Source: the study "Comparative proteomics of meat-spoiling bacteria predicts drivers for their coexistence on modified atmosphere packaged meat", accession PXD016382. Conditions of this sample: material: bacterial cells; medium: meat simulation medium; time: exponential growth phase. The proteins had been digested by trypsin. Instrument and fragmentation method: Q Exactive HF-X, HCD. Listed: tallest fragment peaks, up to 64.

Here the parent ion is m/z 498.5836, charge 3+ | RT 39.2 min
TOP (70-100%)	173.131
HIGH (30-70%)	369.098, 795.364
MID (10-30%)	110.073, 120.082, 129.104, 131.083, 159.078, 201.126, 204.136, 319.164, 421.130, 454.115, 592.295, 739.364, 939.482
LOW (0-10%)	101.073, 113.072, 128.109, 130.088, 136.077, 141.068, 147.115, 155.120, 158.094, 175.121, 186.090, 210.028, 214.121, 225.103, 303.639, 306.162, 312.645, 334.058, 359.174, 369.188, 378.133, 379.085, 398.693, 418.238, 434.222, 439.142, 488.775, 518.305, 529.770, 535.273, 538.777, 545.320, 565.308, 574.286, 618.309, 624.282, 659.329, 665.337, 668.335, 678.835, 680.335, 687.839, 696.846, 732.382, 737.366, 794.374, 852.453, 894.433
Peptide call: TGTGTHSLFGTQMR, firm, 99%
Modified residues: none
Calculated monoisotopic mass: 1492.7093 Da
Explained intensity: 37%
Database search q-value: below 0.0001
Measured neutral mass: 1492.729 Da
Peak labels:
- 120.082: F immonium
- 592.295: y5
- 739.364: y6
- 939.482: y8
- 159.078: b2
- 131.083: a2
- 110.073: H immonium
- 696.846: y13^2+
- 852.453: y7
- 668.335: y12^2+
- 175.121: y1
- 538.777: y9^2+
- 434.222: y3
- 687.839: y13-18^2+
- 535.273: y4
- 101.073: Q immonium
- 312.645: b7-18^2+
- 306.162: y2
- 141.068: b2-18
- 659.329: y12-18^2+
- 529.770: y9-18^2+
- 737.366: b8-18
- 369.188: b8-18^2+
- 624.282: b7-18
- 574.286: y5-18
- 158.094: y1-17